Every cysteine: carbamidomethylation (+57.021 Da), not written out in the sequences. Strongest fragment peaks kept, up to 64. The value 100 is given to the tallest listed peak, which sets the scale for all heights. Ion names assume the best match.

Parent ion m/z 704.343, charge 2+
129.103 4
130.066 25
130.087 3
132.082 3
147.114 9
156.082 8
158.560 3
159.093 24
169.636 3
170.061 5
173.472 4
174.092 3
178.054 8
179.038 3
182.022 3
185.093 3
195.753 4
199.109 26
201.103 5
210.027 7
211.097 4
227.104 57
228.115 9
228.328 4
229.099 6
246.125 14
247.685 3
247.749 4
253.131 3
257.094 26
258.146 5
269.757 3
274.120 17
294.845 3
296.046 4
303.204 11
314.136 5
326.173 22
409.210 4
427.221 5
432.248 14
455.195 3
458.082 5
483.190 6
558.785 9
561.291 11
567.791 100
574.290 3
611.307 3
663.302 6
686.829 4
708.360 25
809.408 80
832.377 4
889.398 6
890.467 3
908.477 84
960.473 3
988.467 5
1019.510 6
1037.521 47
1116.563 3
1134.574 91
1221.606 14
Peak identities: 129.103 -> y1-H2O, 130.087 -> y1-NH3, 147.114 -> y1, 159.093 -> imm. W, 185.093 -> internal-SP, 199.109 -> internal-PE-CO, 227.104 -> internal-PE, 246.125 -> a2, 274.120 -> b2, 303.204 -> y3, 314.136 -> internal-SPE, 326.173 -> internal-PEV, 427.221 -> internal-PEVT, 432.248 -> y4, 558.785 -> y10-H2O(2+), 561.291 -> y5, 567.791 -> y10(2+), 574.290 -> internal-PEVTF, 611.307 -> y11(2+), 708.360 -> y6, 809.408 -> y7, 890.467 -> y8-H2O, 908.477 -> y8, 1019.510 -> y9-H2O, 1037.521 -> y9, 1116.563 -> y10-H2O, 1134.574 -> y10, 1221.606 -> y11
Putative IDs:
- WSPEVTFEEGVK	confident
Calculated monoisotopic mass: 1406.6718 Da | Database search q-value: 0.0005 | Precursor neutral mass: 1406.671 Da | Residues whose order the peaks leave open: G10-V11

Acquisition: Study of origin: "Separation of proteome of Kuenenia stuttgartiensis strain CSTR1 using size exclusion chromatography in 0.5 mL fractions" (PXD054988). Species sampled: Candidatus Kuenenia stuttgartensis. Cell extract of the anammox bacterium Kuenenia stuttgartiensis strain CSTR1 was separated by size exclusion chromatography into 0.5 mL fractions. Each fraction and the crude extract were analysed by shotgun proteomics to map protein elution profiles. Enzyme used for proteolysis: trypsin. Instrument and fragmentation method: Orbitrap Fusion, HCD.